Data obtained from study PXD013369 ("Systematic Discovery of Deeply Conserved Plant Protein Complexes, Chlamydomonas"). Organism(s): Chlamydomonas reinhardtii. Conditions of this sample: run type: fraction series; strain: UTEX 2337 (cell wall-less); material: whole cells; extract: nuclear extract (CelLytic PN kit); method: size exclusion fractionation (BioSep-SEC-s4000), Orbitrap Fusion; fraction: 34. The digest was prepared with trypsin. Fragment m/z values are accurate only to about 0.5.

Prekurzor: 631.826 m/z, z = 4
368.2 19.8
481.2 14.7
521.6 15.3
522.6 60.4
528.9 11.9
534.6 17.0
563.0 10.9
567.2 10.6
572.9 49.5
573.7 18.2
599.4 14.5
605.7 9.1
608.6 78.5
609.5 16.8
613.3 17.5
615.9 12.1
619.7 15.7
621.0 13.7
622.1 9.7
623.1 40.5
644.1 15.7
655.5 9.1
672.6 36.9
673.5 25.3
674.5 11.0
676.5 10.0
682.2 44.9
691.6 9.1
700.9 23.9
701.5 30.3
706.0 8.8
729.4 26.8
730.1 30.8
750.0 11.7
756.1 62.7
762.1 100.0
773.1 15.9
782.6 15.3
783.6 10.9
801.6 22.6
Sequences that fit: {"IKPAAPSEEGSGGGAATTTPTAAKPTR": 0.99}
Mods: none
Intensity explained: 46%
Bonds covered: 9 of 26
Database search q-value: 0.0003
Protein's organism: Chlamydomonas reinhardtii
Assignments:
522.6,y10^2+
572.9,y11^2+
608.6,y12^2+
644.1,y13^2+
672.6,y14^2+
700.9,y15^2+
773.1,y17^2+
801.6,y18^2+
762.1,y25^3+
563.0,b12^2+
655.5,b15^2+
729.4,y16^2+ or y24^3+